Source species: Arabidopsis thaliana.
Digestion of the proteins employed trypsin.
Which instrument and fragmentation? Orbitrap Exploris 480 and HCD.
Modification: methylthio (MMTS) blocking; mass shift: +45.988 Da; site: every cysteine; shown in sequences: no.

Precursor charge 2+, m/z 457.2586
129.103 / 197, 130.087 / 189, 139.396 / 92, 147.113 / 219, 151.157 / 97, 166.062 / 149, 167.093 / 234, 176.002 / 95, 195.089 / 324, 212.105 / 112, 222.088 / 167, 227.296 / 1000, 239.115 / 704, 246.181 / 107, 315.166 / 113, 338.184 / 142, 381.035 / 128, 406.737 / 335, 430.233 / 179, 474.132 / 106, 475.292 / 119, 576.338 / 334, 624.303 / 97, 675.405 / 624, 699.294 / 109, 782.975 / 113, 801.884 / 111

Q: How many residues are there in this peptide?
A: A total of 8 residues.

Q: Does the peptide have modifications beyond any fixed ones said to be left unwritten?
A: No, none.

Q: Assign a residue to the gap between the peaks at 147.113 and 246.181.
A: That is a gap of 99.068, so it matches valine (V) (residue mass 99.068).

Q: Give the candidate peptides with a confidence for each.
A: THVTTQVK
Confidence: almost certain

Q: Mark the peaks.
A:
129.103 → y1-H2O
130.087 → y1-NH3
147.113 → y1
239.115 → b2
246.181 → y2
338.184 → b3
406.737 → y7^2
430.233 → internal-VTTQ
475.292 → y4
576.338 → y5
675.405 → y6